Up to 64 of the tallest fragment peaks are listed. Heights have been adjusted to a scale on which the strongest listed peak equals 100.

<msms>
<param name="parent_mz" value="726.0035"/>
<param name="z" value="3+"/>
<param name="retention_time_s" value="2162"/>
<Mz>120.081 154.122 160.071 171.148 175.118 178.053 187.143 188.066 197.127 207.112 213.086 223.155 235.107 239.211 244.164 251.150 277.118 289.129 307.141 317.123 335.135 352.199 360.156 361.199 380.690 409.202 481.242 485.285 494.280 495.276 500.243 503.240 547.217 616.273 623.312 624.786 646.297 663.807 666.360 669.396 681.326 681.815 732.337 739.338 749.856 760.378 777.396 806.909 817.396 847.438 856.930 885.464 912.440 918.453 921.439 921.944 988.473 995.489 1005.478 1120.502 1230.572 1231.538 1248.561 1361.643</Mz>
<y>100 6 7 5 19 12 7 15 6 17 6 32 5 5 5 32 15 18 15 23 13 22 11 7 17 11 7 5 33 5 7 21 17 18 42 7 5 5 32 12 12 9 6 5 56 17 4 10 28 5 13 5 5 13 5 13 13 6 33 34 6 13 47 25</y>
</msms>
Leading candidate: (+43.01)-GSFETIHIQDSTGHEFATR, high, 85%
Molecular formula: C93H138N28O33
Precursor error: -4.3 ppm
Observed mass: 2174.989 Da
Order taken from the database: G1-S2, T5-I6, F16-T18
Fragment annotation:
175.12,y1
494.28,y4
623.31,y5
760.38,y6
380.69,y6 2+
817.40,y7
409.20,y7 2+
918.45,y8
1005.48,y9
503.24,y9 2+
1120.50,y10
1248.56,y11
624.79,y11 2+
1361.64,y12
681.33,y12 2+
749.86,y13 2+
856.93,y15 2+
921.44,y16 2+
188.07,b2
335.14,b3
1231.54,y11-NH3
616.27,y11-NH3 2+
912.44,y16-H2O 2+
317.12,b3-H2O
547.22,b5-H2O
160.07,a2
307.14,a3
207.11,internal-SF-CO
223.16,internal-IH-CO
235.11,internal-SF
251.15,internal-IH
277.12,internal-FE
352.20,internal-TIH
481.24,internal-ETIH
120.08,Imm-F

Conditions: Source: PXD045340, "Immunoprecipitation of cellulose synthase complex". Species of origin: Arabidopsis thaliana. The sample: material: seedlings; genotype: expressing LTi6b-GFP; treatment: control bait LTi6b-GFP; time: 10 days old; extract: GFP-Trap immunoprecipitation, on-bead trypsin digest. The enzyme used for digestion was trypsin. Run on Q Exactive, fragmented with HCD.